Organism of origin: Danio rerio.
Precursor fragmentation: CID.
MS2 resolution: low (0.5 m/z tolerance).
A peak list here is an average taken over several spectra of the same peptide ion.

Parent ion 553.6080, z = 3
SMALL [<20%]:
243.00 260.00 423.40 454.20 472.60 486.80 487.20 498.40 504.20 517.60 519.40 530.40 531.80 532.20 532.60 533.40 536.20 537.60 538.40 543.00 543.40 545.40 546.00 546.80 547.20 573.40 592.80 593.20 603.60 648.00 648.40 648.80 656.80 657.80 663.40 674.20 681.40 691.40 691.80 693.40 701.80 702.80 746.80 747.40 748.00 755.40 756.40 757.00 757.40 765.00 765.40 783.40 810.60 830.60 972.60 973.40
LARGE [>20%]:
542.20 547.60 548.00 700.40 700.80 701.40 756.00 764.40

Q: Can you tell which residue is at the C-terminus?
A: That is lysine (K).

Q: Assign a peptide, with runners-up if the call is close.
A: MQSQVLYKEEFEK - secure

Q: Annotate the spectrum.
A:
y5 681.40
y7 972.60
y7^2 486.80
y11^2 700.40
y12^2 764.40
b2 260.00
precursor-H2O^3 548.00

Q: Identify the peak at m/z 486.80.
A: Peak at m/z 486.80, assigned y7^2: the last 7 residues (YKEEFEK), charge 2+.

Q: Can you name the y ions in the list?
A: y5, y7, y11 and y12.

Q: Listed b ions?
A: b2.